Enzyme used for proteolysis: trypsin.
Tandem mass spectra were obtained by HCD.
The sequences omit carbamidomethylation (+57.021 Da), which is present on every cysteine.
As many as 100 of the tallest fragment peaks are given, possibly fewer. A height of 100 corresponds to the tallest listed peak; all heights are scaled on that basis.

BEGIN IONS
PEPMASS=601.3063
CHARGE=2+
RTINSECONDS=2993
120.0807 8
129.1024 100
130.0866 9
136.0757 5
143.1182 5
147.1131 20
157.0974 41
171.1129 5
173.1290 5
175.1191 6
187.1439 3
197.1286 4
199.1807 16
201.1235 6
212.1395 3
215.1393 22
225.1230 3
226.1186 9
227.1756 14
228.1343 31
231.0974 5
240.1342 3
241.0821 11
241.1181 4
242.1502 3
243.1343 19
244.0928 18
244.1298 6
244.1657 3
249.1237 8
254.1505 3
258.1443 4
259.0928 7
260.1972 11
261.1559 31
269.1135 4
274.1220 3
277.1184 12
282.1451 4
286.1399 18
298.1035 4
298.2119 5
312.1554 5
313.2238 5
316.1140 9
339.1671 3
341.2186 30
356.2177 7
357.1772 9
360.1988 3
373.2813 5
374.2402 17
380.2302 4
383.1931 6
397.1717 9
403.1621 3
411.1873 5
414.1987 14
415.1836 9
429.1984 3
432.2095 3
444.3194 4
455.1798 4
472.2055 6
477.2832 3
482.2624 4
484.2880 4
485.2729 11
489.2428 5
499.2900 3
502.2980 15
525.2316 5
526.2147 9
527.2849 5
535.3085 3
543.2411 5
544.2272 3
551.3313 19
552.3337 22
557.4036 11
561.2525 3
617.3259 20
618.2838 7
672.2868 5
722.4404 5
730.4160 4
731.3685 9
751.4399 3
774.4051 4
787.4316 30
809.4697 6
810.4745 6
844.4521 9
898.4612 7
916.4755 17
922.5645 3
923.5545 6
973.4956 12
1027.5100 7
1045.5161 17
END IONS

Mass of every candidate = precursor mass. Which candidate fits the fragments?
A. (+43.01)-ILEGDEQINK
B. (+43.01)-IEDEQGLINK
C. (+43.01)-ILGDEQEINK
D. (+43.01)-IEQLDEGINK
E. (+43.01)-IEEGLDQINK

Option E. Compare the matched b and y ions: 6 for A, 7 for B, 5 for C, 9 for D and 13 for E.

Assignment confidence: confident
Peak assignments:
* 129.1024 = a1
* 130.0866 = y1-NH3
* 143.1182 = internal GL-CO
* 147.1131 = y1
* 157.0974 = b1
* 171.1129 = internal GL
* 228.1343 = internal IN
* 231.0974 = internal EE-CO
* 241.0821 = internal EE-H2O
* 242.1502 = internal QI
* 244.0928 = internal DQ
* 244.1298 = y2-NH3
* 258.1443 = a2
* 259.0928 = internal EE
* 261.1559 = y2
* 286.1399 = b2
* 298.1035 = internal EEG-H2O
* 316.1140 = internal EEG
* 357.1772 = internal LDQ
* 374.2402 = y3
* 397.1717 = b3-H2O
* 414.1987 = internal GLDQ
* 415.1836 = b3
* 429.1984 = internal EEGL
* 472.2055 = b4
* 484.2880 = y4-H2O
* 485.2729 = y4-NH3
* 502.2980 = y4
* 617.3259 = y5
* 730.4160 = y6
* 787.4316 = y7
* 898.4612 = y8-H2O
* 916.4755 = y8
* 1027.5100 = y9-H2O
* 1045.5161 = y9